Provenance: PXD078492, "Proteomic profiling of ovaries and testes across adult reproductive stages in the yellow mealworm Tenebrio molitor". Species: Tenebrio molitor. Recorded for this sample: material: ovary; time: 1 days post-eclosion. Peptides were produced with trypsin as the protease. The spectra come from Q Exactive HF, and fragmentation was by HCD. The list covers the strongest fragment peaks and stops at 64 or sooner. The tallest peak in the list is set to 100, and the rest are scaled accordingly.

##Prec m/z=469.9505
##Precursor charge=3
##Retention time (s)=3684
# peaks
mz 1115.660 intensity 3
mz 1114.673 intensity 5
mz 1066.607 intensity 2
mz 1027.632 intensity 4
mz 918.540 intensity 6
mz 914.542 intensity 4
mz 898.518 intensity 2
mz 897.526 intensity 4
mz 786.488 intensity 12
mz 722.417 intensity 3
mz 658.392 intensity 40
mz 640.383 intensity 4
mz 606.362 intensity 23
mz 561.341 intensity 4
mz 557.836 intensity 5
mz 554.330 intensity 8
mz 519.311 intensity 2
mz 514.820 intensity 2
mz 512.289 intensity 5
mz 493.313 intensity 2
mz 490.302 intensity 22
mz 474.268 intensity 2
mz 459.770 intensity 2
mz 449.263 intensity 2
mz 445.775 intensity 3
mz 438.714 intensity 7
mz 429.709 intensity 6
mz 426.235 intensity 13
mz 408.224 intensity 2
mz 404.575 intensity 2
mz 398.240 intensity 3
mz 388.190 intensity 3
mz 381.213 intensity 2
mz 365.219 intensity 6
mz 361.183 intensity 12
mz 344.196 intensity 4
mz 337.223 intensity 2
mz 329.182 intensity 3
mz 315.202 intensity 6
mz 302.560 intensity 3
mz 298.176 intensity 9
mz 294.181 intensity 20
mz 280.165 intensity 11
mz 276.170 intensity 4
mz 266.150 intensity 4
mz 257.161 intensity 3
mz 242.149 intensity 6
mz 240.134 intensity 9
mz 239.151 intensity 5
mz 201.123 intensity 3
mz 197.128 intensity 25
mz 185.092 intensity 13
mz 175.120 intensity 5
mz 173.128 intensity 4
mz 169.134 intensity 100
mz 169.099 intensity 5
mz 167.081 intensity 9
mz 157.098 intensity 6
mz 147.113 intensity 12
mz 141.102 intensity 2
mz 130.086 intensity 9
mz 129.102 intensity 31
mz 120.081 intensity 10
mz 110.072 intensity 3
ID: PVPSLQKPAPVFK
Confidence in the match: 99%
Alternative assignments: nothing close
Molecular formula: C68H110N16O16; Calculated monoisotopic mass: 1406.8286 Da; Intensity explained: 81%; Cleavages seen: 10 of 12; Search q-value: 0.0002; Species: Tenebrio molitor; Order taken from the database: P1-V2, P10-V11
Peaks accounted for:
147.11 y1
490.30 y4
561.34 y5
658.39 y6
786.49 y7
914.54 y8
1027.63 y9
606.36 y11++
404.58 y11+++
197.13 b2
294.18 b3
381.21 b4
918.54 b9
459.77 b9++
557.84 b11++
129.10 y1-H2O
130.09 y1-NH3
897.53 y8-NH3
449.26 y8-NH3++
276.17 b3-H2O
169.13 a2
157.10 internal PS-CO
167.08 internal PS-H2O
173.13 internal SL-CO
185.09 internal PS
201.12 internal SL
242.15 internal LQ
257.16 internal QK
266.15 internal PAP
280.17 internal PSL-H2O
298.18 internal PSL
329.18 internal SLQ
344.20 internal PVF
365.22 internal PAPV
426.24 internal PSLQ
512.29 internal PAPVF
554.33 internal PSLQK
120.08 imm. F